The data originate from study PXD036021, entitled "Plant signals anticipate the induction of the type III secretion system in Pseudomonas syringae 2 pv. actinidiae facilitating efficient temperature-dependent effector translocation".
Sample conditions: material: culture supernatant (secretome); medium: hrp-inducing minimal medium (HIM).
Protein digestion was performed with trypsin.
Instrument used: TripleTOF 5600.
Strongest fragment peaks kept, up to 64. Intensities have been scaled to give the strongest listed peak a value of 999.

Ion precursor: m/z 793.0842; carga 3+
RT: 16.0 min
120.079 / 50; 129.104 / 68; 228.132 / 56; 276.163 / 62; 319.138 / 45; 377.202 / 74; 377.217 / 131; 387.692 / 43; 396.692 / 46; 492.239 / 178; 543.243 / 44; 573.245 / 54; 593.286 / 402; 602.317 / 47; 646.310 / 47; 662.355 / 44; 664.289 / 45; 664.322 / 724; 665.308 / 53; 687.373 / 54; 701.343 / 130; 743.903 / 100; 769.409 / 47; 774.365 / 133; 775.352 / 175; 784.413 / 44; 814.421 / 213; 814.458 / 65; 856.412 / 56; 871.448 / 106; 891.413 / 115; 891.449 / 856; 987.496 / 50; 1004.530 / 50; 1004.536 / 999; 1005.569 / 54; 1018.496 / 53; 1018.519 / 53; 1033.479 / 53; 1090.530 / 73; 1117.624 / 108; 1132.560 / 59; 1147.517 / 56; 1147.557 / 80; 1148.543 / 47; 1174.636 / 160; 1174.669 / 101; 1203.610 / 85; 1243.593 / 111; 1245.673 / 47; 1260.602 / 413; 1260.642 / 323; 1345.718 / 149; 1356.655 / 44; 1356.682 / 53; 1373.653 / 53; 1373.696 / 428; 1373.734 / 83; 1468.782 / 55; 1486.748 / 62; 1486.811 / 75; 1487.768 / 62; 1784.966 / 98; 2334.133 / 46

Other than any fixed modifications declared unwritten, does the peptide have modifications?
Negative.

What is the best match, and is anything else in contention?
1) IKGDDTAIGFNAGILVQATDTTR, 99%

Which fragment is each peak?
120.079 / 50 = Imm-F; 129.104 / 68 = unassigned; 228.132 / 56 = internal VQ; 276.163 / 62 = y2; 319.138 / 45 = internal GFN; 377.202 / 74 = unassigned; 377.217 / 131 = y3; 387.692 / 43 = y7-H2O(2+); 396.692 / 46 = y7(2+); 492.239 / 178 = y4; 543.243 / 44 = unassigned; 573.245 / 54 = unassigned; 593.286 / 402 = y5; 602.317 / 47 = unassigned; 646.310 / 47 = y6-H2O; 662.355 / 44 = unassigned; 664.289 / 45 = unassigned; 664.322 / 724 = y6; 665.308 / 53 = unassigned; 687.373 / 54 = unassigned; 701.343 / 130 = b7; 743.903 / 100 = b15(2+); 769.409 / 47 = unassigned; 774.365 / 133 = y7-H2O; 775.352 / 175 = y7-NH3; 784.413 / 44 = b16-H2O(2+); 814.421 / 213 = b8; 814.458 / 65 = unassigned; 856.412 / 56 = unassigned; 871.448 / 106 = b9; 891.413 / 115 = unassigned; 891.449 / 856 = y8; 987.496 / 50 = y9-NH3; 1004.530 / 50 = unassigned; 1004.536 / 999 = y9; 1005.569 / 54 = unassigned; 1018.496 / 53 = unassigned; 1018.519 / 53 = b10; 1033.479 / 53 = unassigned; 1090.530 / 73 = unassigned; 1117.624 / 108 = y10; 1132.560 / 59 = b11; 1147.517 / 56 = unassigned; 1147.557 / 80 = unassigned; 1148.543 / 47 = unassigned; 1174.636 / 160 = y11; 1174.669 / 101 = unassigned; 1203.610 / 85 = b12; 1243.593 / 111 = b13-NH3; 1245.673 / 47 = y12; 1260.602 / 413 = unassigned; 1260.642 / 323 = b13; 1345.718 / 149 = unassigned; 1356.655 / 44 = unassigned; 1356.682 / 53 = b14-NH3; 1373.653 / 53 = unassigned; 1373.696 / 428 = b14; 1373.734 / 83 = unassigned; 1468.782 / 55 = b15-H2O; 1486.748 / 62 = unassigned; 1486.811 / 75 = b15; 1487.768 / 62 = unassigned; 1784.966 / 98 = b18; 2334.133 / 46 = unassigned

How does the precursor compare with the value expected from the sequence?
Expected m/z 793.0834; deviation +1.0 ppm.